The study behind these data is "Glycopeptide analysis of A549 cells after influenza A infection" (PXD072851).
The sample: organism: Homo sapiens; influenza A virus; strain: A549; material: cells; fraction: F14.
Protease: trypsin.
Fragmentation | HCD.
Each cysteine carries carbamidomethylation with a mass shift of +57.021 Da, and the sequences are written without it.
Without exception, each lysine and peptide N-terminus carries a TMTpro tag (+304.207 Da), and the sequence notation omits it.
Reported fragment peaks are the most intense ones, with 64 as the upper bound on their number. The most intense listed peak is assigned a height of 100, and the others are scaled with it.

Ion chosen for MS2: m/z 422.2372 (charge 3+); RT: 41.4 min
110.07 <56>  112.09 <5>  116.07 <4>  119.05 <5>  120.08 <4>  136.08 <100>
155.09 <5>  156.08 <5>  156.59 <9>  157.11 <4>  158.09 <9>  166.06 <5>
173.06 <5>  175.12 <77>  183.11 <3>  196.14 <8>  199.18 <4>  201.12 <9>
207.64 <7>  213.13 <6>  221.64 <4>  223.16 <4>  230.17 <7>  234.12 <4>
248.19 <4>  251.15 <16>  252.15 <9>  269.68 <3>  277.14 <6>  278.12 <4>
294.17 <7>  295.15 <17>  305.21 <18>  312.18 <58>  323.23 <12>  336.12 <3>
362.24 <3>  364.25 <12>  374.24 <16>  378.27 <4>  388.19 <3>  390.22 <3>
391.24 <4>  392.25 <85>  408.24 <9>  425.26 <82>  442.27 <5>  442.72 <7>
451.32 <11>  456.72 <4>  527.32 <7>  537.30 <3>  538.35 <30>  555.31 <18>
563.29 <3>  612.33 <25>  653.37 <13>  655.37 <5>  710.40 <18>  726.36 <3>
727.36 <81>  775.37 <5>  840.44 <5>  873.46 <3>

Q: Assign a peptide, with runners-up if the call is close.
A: SYGDILHR, 99%

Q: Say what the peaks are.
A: 110.07 (imm(H)), 112.09 (imm(R-17)), 136.08 (imm(Y)), 156.59 (y2^2), 157.11 (y1-18), 158.09 (y1-17), 173.06 (internal-GD), 175.12 (y1), 213.13 (y3^2), 223.16 (internal-LH-28), 251.15 (internal-LH), 269.68 (y4^2), 294.17 (y2-18), 295.15 (y2-17), 305.21 (intact tag), 312.18 (y2), 336.12 (internal-YGD), 364.25 (a1), 392.25 (b1), 408.24 (y3-17), 425.26 (y3), 527.32 (a2), 537.30 (b2-18), 538.35 (y4), 555.31 (b2), 612.33 (b3), 653.37 (y5), 710.40 (y6), 727.36 (b4), 840.44 (b5), 873.46 (y7)